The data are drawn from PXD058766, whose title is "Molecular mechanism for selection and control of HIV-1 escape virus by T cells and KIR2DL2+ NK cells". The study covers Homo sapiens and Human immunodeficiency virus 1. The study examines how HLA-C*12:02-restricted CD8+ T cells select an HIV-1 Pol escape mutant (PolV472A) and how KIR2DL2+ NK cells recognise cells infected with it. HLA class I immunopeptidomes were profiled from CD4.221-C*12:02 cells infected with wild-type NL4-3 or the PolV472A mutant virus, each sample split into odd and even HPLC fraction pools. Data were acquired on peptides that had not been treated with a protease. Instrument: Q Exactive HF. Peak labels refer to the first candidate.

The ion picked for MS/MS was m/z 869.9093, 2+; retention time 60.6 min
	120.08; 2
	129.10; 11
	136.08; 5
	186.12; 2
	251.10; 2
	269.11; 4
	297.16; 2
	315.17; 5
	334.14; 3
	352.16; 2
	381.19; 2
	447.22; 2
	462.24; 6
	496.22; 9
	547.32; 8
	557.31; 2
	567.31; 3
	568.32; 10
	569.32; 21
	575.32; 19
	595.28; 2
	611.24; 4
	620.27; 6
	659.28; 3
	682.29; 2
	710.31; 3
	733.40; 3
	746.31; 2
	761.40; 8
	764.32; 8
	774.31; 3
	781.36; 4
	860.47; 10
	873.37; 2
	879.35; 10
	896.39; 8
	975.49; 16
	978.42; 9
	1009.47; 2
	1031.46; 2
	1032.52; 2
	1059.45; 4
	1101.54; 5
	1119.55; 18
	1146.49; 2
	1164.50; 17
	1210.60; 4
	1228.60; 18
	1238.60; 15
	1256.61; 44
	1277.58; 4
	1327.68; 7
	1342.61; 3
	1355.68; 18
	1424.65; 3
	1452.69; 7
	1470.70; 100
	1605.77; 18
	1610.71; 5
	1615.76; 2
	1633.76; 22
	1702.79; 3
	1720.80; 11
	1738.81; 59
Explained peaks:
  269.11 y2
  620.27 y5
  764.32 y7
  879.35 y8
  978.42 y9
  1164.50 y10
  1277.58 y11
  1424.65 y12
  1610.71 y14
  186.12 b2
  315.17 b3
  462.24 b4
  575.32 b5
  761.40 b6
  860.47 b7
  975.49 b8
  1032.52 b9
  1119.55 b10
  1256.61 b11
  1355.68 b12
  1470.70 b13
  1633.76 b14
  251.10 y2-H2O
  746.31 y7-H2O
  1146.49 y10-H2O
  297.16 b3-H2O
  557.31 b5-H2O
  1101.54 b10-H2O
  1238.60 b11-H2O
  1452.69 b13-H2O
  1615.76 b14-H2O
  547.32 a5
  733.40 a6
  1327.68 a12
  1605.77 a14
  1738.81 p
  334.14 int GEF
  352.16 int HVD
  381.19 int GSHV
  447.22 int GEFI
  120.08 immonium F
  136.08 immonium Y
Best hit: KGEFIWVDGSHVDYS
Reliability: confident
Molecular formula: C80H111N19O25; Monoisotopic mass: 1737.7999 Da; Intensity explained: 79%; Bonds covered: 14 of 14; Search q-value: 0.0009; From protein: Low affinity immunoglobulin epsilon Fc receptor (FCER2, P06734); Species: Homo sapiens